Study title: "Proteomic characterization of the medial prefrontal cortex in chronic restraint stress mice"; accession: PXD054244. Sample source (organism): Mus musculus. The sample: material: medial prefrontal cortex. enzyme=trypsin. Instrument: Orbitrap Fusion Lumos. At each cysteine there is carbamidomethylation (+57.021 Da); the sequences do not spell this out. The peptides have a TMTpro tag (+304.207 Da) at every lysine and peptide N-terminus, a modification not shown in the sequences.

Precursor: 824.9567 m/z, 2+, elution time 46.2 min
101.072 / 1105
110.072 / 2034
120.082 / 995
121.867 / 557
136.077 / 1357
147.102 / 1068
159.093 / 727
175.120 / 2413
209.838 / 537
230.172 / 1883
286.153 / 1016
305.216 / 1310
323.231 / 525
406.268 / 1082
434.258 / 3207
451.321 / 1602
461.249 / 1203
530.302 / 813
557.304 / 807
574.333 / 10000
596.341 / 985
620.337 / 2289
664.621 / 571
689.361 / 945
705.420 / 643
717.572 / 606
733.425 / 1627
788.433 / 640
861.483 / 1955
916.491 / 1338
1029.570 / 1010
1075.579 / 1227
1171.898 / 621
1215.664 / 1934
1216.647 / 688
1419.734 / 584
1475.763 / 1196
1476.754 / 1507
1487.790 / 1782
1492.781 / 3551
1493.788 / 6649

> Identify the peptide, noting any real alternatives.
EWLQVDLGTQR
Conf.: 0.99
Not ruled out: nothing close

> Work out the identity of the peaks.
101.072 Q immonium; 159.093 W immonium; 175.120 y1; 286.153 y2-NH3; 305.216 whole tag; 406.268 a1; 434.258 b1; 461.249 y4; 557.304 y5-NH3; 574.333 y5; 620.337 b2; 689.361 y6; 705.420 a3; 733.425 b3; 788.433 y7; 861.483 b4; 916.491 y8; 1029.570 y9; 1075.579 b6; 1215.664 y10

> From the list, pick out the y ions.
y1, y4, y5, y6, y7, y8, y9 and y10.